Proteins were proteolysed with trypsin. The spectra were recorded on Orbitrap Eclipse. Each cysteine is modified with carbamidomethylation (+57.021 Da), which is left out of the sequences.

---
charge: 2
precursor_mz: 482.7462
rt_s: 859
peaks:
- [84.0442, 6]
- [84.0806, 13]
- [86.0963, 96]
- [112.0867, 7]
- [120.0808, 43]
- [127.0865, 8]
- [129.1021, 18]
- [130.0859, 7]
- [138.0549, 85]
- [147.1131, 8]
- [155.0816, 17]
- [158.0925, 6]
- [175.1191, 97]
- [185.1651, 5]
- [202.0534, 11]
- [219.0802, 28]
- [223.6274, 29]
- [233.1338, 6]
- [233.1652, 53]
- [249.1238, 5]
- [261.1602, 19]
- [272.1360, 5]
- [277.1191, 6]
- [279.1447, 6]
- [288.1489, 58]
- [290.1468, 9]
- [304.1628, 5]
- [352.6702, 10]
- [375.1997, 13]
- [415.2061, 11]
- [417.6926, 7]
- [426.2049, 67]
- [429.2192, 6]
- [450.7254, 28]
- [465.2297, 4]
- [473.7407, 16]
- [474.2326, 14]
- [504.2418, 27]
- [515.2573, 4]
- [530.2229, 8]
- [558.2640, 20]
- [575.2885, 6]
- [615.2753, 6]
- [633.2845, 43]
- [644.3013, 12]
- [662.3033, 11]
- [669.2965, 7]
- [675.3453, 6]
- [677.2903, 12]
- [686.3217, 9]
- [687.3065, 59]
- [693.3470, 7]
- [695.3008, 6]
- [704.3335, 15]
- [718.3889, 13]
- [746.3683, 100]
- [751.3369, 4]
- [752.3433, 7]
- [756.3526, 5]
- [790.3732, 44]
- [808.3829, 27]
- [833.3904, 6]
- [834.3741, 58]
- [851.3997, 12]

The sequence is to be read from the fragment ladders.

Neutral mass 963.478 Da (precursor m/z 482.7462, 2+).

Start at 19.018 (water plus a proton) and follow the y series from the C-terminus:
y1 175.1191: +156.1013 = R
y2 290.1468: +115.0277 = D
y4 575.2885: +285.1417 = a gap that could be E + R, or V + W
y5 704.3335: +129.0450 = E
y6 851.3997: +147.0662 = F
Subtracting the last y ion from MH+: 113.09 = L/I

Reading from the N-terminal end, the b series starts at a proton (1.007):
b2 261.1602: +260.1529 = a gap that could be F + L/I
b(n) 675.3453: +414.1851 = a gap (residues unknown)
b(n) 790.3732: +115.0279 = D
Taking water and the last b ion from MH+ leaves 156.10 = R

Combined: LFE(285.1417 Da)DR. These steps give only the mass of each gap. L is written for L/I.

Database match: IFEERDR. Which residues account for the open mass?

- ER: calculated 285.144, observed 285.1417
Total: 963.477 Da calculated, 963.478 Da from the precursor.

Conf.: 98%
Ions assigned: y1 = 175.12; imm L/I = 86.10; y6++ = 426.20; y5-NH3 = 687.31; y4++ = 288.15; y6-NH3 = 834.37; a2 = 233.17; b6 = 790.37; imm F = 120.08; y4-NH3 = 558.26; b2 = 261.16; precursor-H2O++ = 473.74; y5 = 704.33; precursor-NH3++ = 474.23; y6 = 851.40; y5++ = 352.67; y5-H2O = 686.32; y2 = 290.15; EERD internal = 530.22; imm R-NH3 = 112.09; y6-NH3++ = 417.69; y3-NH3 = 429.22; imm E-H2O = 84.04; y4-H2O++ = 279.14; y6-H2O = 833.39; FE internal = 277.12; y4 = 575.29; y1-NH3 = 158.09; b5 = 675.35; FE-CO internal = 249.12; y2-H2O = 272.14